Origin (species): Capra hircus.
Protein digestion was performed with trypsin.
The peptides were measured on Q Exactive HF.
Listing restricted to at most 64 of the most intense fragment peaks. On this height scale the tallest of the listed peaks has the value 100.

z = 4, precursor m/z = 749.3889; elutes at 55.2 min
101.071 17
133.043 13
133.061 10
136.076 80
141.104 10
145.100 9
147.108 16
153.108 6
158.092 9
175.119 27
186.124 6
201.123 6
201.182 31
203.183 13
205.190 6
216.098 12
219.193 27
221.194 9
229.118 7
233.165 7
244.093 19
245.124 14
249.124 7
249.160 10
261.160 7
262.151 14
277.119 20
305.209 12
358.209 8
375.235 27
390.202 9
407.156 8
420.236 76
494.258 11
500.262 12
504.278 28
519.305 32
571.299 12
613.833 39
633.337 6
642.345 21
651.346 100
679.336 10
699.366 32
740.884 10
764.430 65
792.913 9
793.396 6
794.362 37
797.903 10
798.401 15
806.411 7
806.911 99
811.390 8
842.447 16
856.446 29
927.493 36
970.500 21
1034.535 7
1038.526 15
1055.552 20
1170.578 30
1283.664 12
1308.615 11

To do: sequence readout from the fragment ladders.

Precursor m/z = 749.3889, charge = 4+, neutral mass = 2993.526 Da.

From a start of water plus a proton (19.018), the y ions read from the C-terminal end:
y1 175.119: +156.101 = R
y2 262.151: +87.032 = S
y3 375.235: +113.084 = L/I
y4 504.278: +129.043 = E
y5 651.346: +147.068 = F
y6 764.430: +113.084 = L/I
y7 927.493: +163.063 = Y
y8 1055.552: +128.059 = Q
y9 1170.578: +115.026 = D
Gap from the last y ion to MH+: 1823.96 = a stretch that the mass alone does not identify

The b series goes from the N-terminus, and its starting value is a proton (1.007):
b1 420.236: +419.229 = D with the terminal +304.21
b2 519.305: +99.069 = V
b3 679.336: +160.031 = C(+57.02)
b4 794.362: +115.026 = D

b 794.362 plus y 1170.578 differs from the neutral mass plus two protons by 1030.60 = a stretch that the mass alone does not identify

Partial sequence: (+304.21)-DVC(+57.02)D[gap 1030.60]DQYLFELSR. Each L may be isoleucine.

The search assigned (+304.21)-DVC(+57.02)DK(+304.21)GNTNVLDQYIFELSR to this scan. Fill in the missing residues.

K(+304.21)GNTNVL weighs 1030.608, for the gap of 1030.60.
Whole peptide: calculated 2993.538 Da, measured 2993.526.

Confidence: high, 99%
Assigned peaks: 651.346 -> y5+, 806.911 -> b9++, 136.076 -> immonium Y, 420.236 -> b1+, 764.430 -> y6+, 613.833 -> b5++, 794.362 -> b4+, 927.493 -> y7+, 519.305 -> b2+, 699.366 -> b7++, 1170.578 -> y9+, 856.446 -> b10++, 504.278 -> y4+, 375.235 -> y3+, 175.119 -> y1+, 642.345 -> b6++, 970.500 -> b12++, 1055.552 -> y8+, 277.119 -> internal-FE, 244.093 -> internal-DQ, 101.071 -> immonium Q, 1038.526 -> y8-NH3+, 798.401 -> b9-NH3++, 262.151 -> y2+, 245.124 -> y2-NH3+, 133.043 -> immonium C(cam), 305.209 -> whole tag, 216.098 -> internal-NT, 797.903 -> b9-H2O++, 740.884 -> b8-H2O++, 679.336 -> b3+, 390.202 -> internal-IFE, 158.092 -> y1-NH3+, 407.156 -> internal-DQY, 358.209 -> y3-NH3+, 261.160 -> internal-IF, 233.165 -> internal-IF-CO, 249.124 -> internal-FE-CO, 229.118 -> internal-LD, 1034.535 -> b13++, 201.123 -> internal-LS, 633.337 -> y5-H2O+